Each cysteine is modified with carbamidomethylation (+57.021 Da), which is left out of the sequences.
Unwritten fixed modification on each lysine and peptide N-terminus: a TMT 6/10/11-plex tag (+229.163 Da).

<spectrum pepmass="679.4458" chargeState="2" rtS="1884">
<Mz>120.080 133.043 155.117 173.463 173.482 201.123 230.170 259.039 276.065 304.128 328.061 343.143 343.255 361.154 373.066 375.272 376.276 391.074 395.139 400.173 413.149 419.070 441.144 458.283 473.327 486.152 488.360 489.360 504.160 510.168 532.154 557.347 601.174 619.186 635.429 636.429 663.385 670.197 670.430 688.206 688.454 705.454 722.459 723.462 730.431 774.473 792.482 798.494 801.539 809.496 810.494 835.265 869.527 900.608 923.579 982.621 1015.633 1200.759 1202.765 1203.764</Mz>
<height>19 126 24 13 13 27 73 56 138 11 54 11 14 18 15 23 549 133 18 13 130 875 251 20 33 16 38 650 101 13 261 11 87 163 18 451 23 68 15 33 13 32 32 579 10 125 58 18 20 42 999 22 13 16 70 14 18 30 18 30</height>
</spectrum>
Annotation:
- tag ion, 230.170
- b1, 343.255
- y1, 376.276
- b2, 458.283
- y2, 489.360
- b3, 557.347
- b4, 670.430
- y4, 688.454
- b5, 798.494
- y5, 801.539
- b6, 869.527
- y6, 900.608
- b7, 982.621
- y7, 1015.633
Potential peptides:
1. IDVIQALK | 99%
Modified residues: only the fixed ones | Formula: C57[13C]8H114N12[15N]2O16 | Intensity explained: 21% | Bond coverage: 7 of 7 | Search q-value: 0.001 | Organism: Chlamydomonas reinhardtii | Neutral mass: 1356.877 Da | Stretches of unproven order: none

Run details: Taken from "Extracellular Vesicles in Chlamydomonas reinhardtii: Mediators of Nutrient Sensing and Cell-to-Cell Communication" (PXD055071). The sample analysed here came from Chlamydomonas reinhardtii. Conditions of this sample: material: extracellular vesicles from culture medium. For digestion, trypsin was used. Acquisition: HCD on Orbitrap Fusion.